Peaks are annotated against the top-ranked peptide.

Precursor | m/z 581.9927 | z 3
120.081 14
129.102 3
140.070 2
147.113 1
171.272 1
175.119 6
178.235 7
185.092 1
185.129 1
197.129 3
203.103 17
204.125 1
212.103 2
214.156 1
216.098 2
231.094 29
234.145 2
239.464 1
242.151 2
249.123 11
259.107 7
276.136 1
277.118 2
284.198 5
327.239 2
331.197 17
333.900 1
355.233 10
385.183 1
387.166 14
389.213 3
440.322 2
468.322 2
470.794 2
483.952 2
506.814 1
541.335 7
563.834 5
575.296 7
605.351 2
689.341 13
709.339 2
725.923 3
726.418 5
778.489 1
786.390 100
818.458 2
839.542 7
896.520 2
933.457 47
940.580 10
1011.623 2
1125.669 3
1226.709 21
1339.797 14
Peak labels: 1226.709 = y(12) | 331.197 = y(3) | 1339.797 = y(13) | 120.081 = imm F | 387.166 = b(3)-H2O | 249.123 = a(2) | 940.580 = y(9) | 541.335 = y(5) | 259.107 = b(2)-H2O | 839.542 = y(8) | 726.418 = y(14)-NH3²⁺ 13C | 725.923 = y(14)-NH3²⁺ | 129.102 = y(1)-H2O | 1125.669 = y(11) | 242.151 = internal QL | 605.351 = y(12)-NH3²⁺ | 277.118 = b(2) | 216.098 = internal TN | 470.794 = y(9)²⁺ | 1011.623 = y(10) | 234.145 = y(2) | 185.092 = internal PS | 276.136 = internal FQ | 147.113 = y(1) | 214.156 = internal QL-CO
First choice: EFQLTNATGLKPIPSK (very high)
Modifications: none
Chemical formula: C79H130N20O24
Error: -0.2 ppm
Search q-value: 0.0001
Protein match: Nucleolar protein 6 (LOC113493779, A0A7E5VH03)

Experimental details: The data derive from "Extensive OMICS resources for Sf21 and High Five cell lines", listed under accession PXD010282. The study's record names Spodoptera frugiperda and Trichoplusia ni. Experimental condition: strain: High Five; material: cells; extract: tryptic peptides, high pH reversed-phase prefractionated; method: MaxQuant Andromeda peak list, HCD FTMS. Digestion: trypsin. The software merged each recognised isotope cluster into one peak at charge 1.